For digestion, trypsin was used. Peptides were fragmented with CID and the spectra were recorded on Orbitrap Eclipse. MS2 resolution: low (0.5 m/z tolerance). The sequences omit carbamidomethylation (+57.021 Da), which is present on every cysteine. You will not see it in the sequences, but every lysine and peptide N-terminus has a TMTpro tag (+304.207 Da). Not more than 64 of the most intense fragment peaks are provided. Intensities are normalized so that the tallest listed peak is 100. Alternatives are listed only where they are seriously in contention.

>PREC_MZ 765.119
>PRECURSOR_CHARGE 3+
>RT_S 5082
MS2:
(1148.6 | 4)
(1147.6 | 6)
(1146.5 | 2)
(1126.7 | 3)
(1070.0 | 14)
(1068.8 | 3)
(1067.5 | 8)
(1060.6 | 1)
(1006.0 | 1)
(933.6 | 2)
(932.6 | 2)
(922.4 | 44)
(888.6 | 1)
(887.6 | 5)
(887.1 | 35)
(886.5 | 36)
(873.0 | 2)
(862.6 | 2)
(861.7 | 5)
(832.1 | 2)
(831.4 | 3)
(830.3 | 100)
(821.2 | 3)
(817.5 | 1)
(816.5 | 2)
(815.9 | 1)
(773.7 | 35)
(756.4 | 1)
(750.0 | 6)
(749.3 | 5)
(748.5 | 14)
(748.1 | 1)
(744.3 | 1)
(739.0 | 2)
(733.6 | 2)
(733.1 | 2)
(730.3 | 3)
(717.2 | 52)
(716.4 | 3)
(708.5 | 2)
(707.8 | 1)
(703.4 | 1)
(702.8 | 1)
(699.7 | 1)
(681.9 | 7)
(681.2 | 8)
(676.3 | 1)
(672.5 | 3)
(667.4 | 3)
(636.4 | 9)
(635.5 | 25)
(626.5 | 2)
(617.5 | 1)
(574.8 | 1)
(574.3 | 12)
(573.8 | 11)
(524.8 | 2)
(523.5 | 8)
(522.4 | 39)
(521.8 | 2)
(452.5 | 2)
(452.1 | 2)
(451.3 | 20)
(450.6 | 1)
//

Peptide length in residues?
15 residues long.

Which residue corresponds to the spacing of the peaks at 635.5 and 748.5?
The peaks are 113.0 apart, matching leucine or isoleucine (L/I) with residue mass 113.1.

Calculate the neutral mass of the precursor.
Multiplying (m/z − 1.00728) by 3 gives a neutral mass of 2292.335 Da.

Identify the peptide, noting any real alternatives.
REQLEADSQALLLAK
Estimated probability: 0.99
Also possible: none in contention

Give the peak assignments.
{"451.3": "y1", "522.4": "y2", "523.5": "y2 isotope", "573.8": "b7(2+)", "635.5": "y3", "636.4": "y3 isotope", "667.4": "y10(2+)", "672.5": "b9-H2O(2+)", "681.2": "b9(2+)", "717.2": "b10(2+)", "748.5": "y4", "773.7": "b11(2+)", "830.3": "b12(2+)", "861.7": "y5", "862.6": "y5 isotope", "886.5": "b13(2+)", "922.4": "b14(2+)", "932.6": "y6", "933.6": "y6 isotope"}

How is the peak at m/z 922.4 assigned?
The ion observed at m/z 922.4 is b14(2+). It represents the first 14 residues (REQLEADSQALLLA), charge 2+.

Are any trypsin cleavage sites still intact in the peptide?
After R1; 1 in total.